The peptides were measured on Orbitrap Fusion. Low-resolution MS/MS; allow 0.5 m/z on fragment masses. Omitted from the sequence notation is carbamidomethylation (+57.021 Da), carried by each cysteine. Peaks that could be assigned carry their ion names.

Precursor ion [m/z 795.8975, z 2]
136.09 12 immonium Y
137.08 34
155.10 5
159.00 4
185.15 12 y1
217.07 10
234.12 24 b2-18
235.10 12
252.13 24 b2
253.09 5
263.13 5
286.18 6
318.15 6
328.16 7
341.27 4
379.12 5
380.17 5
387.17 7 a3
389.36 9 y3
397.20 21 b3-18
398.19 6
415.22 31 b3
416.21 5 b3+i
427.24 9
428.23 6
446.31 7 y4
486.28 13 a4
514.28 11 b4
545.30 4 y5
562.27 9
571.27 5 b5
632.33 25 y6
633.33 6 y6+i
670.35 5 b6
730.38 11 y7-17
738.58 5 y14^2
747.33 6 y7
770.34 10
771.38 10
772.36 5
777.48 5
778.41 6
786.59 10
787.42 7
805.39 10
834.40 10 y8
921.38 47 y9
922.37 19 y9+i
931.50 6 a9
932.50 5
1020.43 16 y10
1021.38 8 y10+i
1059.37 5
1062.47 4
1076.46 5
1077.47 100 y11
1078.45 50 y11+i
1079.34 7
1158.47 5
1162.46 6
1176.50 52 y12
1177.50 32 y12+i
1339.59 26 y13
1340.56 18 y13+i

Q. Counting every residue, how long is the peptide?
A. A total of 15 residues.

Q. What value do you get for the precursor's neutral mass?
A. A neutral mass of 1589.780 Da follows from (m/z − 1.00728) × 2.

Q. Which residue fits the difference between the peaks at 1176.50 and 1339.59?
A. The distance between the peaks is 163.09, which fits the residue mass of tyrosine (Y), 163.06.

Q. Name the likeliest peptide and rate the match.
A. DK[Label:13C(6)15N(2)]YVGVSSDSVGGFR[Label:13C(6)15N(4)], 0.99

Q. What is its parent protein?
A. Clathrin interactor 1 (CLINT1, Q14677), residues 157 to 171.